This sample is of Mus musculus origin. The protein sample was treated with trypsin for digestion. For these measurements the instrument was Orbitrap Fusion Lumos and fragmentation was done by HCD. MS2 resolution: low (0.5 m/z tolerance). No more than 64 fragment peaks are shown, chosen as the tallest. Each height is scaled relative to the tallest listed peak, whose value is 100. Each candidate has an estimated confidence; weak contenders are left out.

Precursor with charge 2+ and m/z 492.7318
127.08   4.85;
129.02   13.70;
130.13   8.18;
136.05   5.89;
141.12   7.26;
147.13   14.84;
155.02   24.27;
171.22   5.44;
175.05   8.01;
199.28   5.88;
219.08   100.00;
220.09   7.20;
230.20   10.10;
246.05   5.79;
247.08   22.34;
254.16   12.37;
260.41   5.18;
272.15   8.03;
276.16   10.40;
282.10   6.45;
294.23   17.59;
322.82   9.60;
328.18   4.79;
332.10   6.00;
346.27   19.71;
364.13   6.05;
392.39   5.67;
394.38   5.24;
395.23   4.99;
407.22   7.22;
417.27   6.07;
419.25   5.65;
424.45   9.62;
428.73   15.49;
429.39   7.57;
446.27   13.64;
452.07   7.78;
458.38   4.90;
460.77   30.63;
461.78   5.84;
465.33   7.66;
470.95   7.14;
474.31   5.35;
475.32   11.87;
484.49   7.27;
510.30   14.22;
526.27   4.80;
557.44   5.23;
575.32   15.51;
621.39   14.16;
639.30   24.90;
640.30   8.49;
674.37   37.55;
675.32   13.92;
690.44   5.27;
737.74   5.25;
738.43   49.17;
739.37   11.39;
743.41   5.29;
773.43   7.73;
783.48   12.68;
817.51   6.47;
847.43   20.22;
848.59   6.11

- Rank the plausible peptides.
    M(+15.99)VVECIM(+15.99)K (very strong)

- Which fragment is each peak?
  147.13: y1, 219.08: a2, 247.08: b2, 276.16: y2-18, 294.23: y2, 328.18: b3-18, 346.27: b3, 407.22: y3, 419.25: y7^2+, 475.32: b4, 510.30: y4, 639.30: y5, 640.30: y5 M+1, 738.43: y6, 739.37: y6 M+1

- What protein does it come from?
  Myelin P2 protein (Pmp2, P24526), residues 114 to 121.

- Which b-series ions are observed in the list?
  b2, b3 and b4.

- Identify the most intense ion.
  It is a2 at m/z 219.08: the first 2 residues (MV), charge 1+, minus CO.

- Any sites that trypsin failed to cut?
  It has none.